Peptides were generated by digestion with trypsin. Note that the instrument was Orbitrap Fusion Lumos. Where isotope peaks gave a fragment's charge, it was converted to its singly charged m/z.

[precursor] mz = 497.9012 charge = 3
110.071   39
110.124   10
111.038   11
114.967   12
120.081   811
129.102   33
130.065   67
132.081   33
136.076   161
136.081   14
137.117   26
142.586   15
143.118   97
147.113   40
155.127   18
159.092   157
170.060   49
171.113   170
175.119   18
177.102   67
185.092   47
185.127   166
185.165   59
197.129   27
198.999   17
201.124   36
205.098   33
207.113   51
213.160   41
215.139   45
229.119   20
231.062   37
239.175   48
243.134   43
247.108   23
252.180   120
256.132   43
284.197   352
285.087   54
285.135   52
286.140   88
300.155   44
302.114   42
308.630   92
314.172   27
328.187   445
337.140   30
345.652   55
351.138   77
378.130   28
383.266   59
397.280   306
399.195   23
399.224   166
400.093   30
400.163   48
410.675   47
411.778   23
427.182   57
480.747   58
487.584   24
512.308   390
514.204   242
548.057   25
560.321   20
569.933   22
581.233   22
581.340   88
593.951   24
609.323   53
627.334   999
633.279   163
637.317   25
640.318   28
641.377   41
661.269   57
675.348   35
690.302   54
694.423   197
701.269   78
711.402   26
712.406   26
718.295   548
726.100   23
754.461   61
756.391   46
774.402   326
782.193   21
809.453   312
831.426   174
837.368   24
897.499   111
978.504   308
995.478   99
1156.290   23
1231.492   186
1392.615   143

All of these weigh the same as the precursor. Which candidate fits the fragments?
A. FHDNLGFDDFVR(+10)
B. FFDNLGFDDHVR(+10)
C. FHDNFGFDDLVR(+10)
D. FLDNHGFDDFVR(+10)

FHDNFGFDDLVR(+10), option C. Per candidate, the matched b and y ions number 6 for A, 3 for B, 13 for C and 3 for D.

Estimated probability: 99%
Marked peaks:
- y1, 185.127
- y2, 284.197
- y3, 397.280
- y4, 512.308
- y5, 627.334
- y5 2+, 314.172
- y6, 774.402
- y7, 831.426
- b2, 285.135
- b3, 400.163
- b4, 514.204
- b5, 661.269
- b6, 718.295
- y5-H2O, 609.323
- y6-H2O, 756.391
- y8-H2O 2+, 480.747
- b6-NH3, 701.269
- b6-NH3 2+, 351.138
- a5, 633.279
- a6, 690.302
- internal FG-CO, 177.102
- internal LV-CO, 185.165
- internal DL-CO, 201.124
- internal FG, 205.098
- internal LV, 213.160
- internal DL, 229.119
- internal DD, 231.062
- internal DLV, 328.187
- internal FDD, 378.130
- imm H, 110.071
- imm F, 120.081